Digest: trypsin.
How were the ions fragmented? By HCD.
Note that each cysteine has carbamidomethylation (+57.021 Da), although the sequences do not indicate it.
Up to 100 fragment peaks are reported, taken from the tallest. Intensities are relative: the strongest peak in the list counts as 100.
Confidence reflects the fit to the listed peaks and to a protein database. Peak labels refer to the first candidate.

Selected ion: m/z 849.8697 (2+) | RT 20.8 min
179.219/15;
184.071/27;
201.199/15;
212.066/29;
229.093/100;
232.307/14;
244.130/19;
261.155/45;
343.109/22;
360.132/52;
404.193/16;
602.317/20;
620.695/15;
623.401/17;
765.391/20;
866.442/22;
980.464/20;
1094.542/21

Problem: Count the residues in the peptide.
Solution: Its length is 14 residues.

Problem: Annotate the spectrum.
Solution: 229.093 b2, 360.132 b3, 261.155 y2, 212.066 b2-NH3, 343.109 b3-NH3, 866.442 y7, 1094.542 y9, 980.464 y8, 765.391 y6, 602.317 y5, 244.130 y2-NH3

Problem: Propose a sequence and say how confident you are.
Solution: NNMMNNNTYNNINK (99%)

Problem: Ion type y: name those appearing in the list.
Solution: y2, y5, y6, y7, y8 and y9.

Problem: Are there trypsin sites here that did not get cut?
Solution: No, none.